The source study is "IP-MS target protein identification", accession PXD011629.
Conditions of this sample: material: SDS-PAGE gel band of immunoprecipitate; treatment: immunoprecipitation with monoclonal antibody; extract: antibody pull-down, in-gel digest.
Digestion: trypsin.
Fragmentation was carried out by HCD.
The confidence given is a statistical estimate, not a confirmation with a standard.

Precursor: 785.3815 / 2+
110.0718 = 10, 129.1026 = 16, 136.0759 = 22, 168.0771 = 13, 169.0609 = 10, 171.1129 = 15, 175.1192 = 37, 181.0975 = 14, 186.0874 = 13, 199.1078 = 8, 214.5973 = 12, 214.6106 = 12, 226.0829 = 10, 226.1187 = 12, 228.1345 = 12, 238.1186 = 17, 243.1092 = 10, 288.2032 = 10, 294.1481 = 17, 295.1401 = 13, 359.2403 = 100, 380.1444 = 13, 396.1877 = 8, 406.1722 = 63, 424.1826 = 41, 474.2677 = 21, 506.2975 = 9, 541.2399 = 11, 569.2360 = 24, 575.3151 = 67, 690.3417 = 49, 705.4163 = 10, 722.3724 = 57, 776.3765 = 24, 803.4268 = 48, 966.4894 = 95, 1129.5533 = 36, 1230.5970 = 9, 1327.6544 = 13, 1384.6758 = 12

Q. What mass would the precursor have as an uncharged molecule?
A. From (m/z − 1.00728) × 2 we get 1568.748 Da.

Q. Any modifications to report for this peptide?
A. Yes, record deamidation on N11.

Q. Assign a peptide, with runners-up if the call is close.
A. QGGPTYYIDTN[Deamidated]ALR, probability 0.99

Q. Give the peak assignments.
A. 136.0759 = imm Y; 168.0771 = b2-H2O; 169.0609 = b2-NH3; 171.1129 = int(PT-CO); 175.1192 = y1; 181.0975 = int(PT-H2O); 186.0874 = b2; 199.1078 = int(PT); 226.0829 = b3-NH3; 243.1092 = b3; 288.2032 = y2; 359.2403 = y3; 424.1826 = b5-NH3; 474.2677 = y4; 575.3151 = y5; 690.3417 = y6; 776.3765 = parent-H2O++; 803.4268 = y7; 966.4894 = y8; 1129.5533 = y9; 1230.5970 = y10; 1327.6544 = y11; 1384.6758 = y12

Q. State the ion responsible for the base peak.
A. The ion y3 accounts for m/z 359.2403: the last 3 residues (ALR), charge 1+.

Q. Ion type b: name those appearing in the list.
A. b2 and b3.

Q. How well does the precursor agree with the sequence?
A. We calculate m/z 785.3808, so the error is +0.9 ppm.